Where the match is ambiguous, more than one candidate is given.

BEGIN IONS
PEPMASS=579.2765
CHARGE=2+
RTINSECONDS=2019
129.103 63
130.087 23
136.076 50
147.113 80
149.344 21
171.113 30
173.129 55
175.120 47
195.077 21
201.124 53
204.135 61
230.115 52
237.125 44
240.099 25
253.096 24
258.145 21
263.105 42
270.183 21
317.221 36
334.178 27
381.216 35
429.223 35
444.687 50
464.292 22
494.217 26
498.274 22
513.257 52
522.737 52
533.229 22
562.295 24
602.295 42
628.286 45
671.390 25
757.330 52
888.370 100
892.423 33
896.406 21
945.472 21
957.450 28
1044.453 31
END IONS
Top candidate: LGVMEDHSNR
Match probability: 99%
Other contenders: n/a
PTMs: none; Precursor error: +7.7 ppm; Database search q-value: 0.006; Observed mass: 1156.538 Da; Order taken from the database: H7-N9
Ion assignments: 175.120 = y1; 513.257 = y4; 628.286 = y5; 757.330 = y6; 888.370 = y7; 444.687 = y7 2+; 494.217 = y8 2+; 1044.453 = y9; 522.737 = y9 2+; 171.113 = b2; 270.183 = b3

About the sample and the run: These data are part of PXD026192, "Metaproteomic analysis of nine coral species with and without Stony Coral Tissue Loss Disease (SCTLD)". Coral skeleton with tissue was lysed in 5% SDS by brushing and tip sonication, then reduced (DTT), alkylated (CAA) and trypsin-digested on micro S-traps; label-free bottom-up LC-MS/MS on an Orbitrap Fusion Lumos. The digest was prepared with trypsin. The measurements were made on Orbitrap Fusion Lumos.